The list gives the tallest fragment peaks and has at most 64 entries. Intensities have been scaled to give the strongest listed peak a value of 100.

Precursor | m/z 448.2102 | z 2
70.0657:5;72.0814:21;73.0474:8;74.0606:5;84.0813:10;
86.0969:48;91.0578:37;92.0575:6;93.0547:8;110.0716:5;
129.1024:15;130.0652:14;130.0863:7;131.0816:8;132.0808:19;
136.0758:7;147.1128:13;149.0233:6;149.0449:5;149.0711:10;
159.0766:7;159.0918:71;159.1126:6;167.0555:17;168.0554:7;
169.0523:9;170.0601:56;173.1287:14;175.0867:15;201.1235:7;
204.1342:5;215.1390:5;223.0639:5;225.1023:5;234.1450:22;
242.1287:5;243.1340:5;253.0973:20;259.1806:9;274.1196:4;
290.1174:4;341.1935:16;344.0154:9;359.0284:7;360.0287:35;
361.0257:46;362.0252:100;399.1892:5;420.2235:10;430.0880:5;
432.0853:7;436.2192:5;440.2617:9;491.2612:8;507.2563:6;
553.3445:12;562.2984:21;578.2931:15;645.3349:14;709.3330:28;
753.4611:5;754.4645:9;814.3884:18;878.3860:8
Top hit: WM(+15.99)AAWSK
Confidence in the match: highly likely, 95%
PTMs: oxidation on M2 | Share of listed intensity explained: 23% | Bonds covered: 6 of 6 | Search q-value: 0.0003 | Observed mass: 894.406 Da
Matched peaks:
mz,ion
84.08,K-NH3 immonium
129.10,y1-H2O
130.09,y1-NH3
147.11,y1
159.09,W immonium
234.15,y2
420.22,y3
491.26,y4
562.30,y5
645.33,y6-CH4SO
709.33,y6

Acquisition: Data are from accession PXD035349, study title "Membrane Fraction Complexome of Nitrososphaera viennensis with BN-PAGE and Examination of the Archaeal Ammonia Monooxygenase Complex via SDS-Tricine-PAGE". The sample originates from Nitrososphaera viennensis EN76. Conditions of this sample: strain: EN76; material: membrane fraction; medium: freshwater medium with ammonium chloride and pyruvate; setting: continuous bioreactor culture; extract: n-dodecyl-beta-D-maltoside solubilised membrane proteins, gel bands. Enzymatic digestion was performed using trypsin. The peptides were measured on Q Exactive HF. Fragment peaks have been charge-reduced to 1+ wherever their charge could be determined.